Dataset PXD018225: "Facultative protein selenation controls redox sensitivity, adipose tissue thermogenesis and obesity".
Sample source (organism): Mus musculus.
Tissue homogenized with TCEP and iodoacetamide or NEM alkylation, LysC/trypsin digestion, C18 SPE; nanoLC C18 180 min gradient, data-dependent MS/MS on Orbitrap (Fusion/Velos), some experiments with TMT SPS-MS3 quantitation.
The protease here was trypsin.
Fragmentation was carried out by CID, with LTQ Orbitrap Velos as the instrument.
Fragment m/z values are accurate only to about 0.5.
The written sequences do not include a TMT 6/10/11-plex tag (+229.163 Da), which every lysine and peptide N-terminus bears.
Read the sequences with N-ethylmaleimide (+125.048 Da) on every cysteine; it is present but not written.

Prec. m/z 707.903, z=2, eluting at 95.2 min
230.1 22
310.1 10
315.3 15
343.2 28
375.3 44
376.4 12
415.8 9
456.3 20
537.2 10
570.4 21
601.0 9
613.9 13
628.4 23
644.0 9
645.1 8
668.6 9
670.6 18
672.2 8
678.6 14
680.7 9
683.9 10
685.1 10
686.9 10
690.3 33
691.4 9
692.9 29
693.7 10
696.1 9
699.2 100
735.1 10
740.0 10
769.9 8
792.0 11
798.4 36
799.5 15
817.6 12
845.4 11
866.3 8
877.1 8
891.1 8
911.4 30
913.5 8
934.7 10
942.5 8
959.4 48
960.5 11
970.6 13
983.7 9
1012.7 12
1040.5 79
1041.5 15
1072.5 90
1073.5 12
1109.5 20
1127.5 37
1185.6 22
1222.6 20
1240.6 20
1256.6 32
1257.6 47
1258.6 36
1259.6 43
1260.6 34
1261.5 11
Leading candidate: LLNCLESLR
Posterior probability: 99%
Theoretical neutral mass: 1413.7853 Da
Share of listed intensity explained: 51%
Bond coverage: 8 of 8
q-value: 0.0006
Source protein: Protein diaphanous homolog 2 (Diaph2, O70566)
Measured neutral mass: 1413.791 Da
Identified fragments:
a1	315.3
b1	343.2
y3	375.3
y3 iso1	376.4
b2	456.3
b3	570.4
prec-H2O^2	699.2
b4	798.4
b4 iso1	799.5
y6	845.4
b5	911.4
y7	959.4
y7 iso1	960.5
b6	1040.5
b6 iso1	1041.5
y8	1072.5
y8 iso1	1073.5
b7-H2O	1109.5
b7	1127.5
b8-H2O	1222.6
b8	1240.6